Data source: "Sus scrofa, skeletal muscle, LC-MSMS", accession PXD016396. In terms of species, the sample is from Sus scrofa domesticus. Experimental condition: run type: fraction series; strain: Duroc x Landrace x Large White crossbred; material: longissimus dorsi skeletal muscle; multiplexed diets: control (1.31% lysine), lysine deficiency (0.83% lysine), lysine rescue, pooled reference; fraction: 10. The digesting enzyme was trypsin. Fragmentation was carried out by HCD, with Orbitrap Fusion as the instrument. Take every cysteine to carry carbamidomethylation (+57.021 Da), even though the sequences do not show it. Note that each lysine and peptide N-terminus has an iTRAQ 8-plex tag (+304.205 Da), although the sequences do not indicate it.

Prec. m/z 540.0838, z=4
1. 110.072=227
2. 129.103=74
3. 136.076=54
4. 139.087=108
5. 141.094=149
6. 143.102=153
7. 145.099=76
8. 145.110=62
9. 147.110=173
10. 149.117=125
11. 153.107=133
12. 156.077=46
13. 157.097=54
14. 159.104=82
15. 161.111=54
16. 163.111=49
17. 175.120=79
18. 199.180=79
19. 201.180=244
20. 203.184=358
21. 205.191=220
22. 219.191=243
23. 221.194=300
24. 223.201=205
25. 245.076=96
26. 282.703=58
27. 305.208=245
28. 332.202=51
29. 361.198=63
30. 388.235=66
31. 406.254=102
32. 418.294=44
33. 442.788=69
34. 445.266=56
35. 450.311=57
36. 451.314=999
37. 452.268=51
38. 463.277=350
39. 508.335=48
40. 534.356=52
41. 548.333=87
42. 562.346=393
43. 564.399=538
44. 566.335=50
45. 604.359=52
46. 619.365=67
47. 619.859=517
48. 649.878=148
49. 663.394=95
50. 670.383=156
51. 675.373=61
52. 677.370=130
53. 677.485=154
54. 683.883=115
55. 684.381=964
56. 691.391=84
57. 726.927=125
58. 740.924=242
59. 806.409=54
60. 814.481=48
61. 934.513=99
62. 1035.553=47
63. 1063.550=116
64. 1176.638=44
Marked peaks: 451.314 = y1; 564.399 = y2; 282.703 = y2++; 677.485 = y3; 406.254 = b1; 463.277 = b2; 562.346 = b3; 691.391 = b4; 619.859 = b6++; 684.381 = b7++; 740.924 = b8++; 445.266 = b2-H2O; 675.373 = b7-H2O++; 534.356 = a3; 663.394 = a4; 129.103 = int(GV-CO); 157.097 = int(GV); 245.076 = int(DE); 548.333 = int(KD); 677.370 = int(EKD); 806.409 = int(EKDE); 305.208 = whole tag
Rank 1: TGVEKDEIILK [99%]
Modified residues: only the fixed ones | Molecular formula: C76[13C]21H169N22[15N]3O28 | Calculated monoisotopic mass: 2156.3184 Da | Error: -5.7 ppm | Matched intensity: 53% | Bond coverage: 9 of 10 | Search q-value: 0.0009 | Stretches of unproven order: K5-D6